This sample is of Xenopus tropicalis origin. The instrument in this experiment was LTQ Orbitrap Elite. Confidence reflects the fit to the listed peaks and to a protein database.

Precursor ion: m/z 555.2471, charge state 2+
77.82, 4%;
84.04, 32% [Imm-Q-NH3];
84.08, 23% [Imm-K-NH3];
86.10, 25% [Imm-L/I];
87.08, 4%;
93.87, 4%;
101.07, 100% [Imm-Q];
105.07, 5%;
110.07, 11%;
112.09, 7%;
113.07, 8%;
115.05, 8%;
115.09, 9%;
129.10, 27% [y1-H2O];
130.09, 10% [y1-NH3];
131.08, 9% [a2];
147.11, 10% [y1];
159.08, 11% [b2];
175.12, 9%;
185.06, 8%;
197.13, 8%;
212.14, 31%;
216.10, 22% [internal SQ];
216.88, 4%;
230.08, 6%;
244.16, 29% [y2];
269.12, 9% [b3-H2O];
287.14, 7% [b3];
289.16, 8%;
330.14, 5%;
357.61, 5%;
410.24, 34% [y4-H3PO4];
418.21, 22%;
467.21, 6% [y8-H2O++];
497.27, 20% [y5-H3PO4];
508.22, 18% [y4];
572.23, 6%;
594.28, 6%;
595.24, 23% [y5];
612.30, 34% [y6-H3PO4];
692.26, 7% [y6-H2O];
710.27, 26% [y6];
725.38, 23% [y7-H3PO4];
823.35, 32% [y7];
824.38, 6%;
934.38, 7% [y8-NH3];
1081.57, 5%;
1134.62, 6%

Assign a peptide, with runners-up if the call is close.
1. ASQIDSPS[Phospho]PK | highly likely

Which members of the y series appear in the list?
y1, y2, y4, y5, y6 and y7.

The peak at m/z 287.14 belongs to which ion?
Identity of m/z 287.14: b3 - the first 3 residues (ASQ), charge 1+.

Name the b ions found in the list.
b2 and b3.

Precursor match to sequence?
-0.5 ppm, based on a calculated m/z of 555.2474.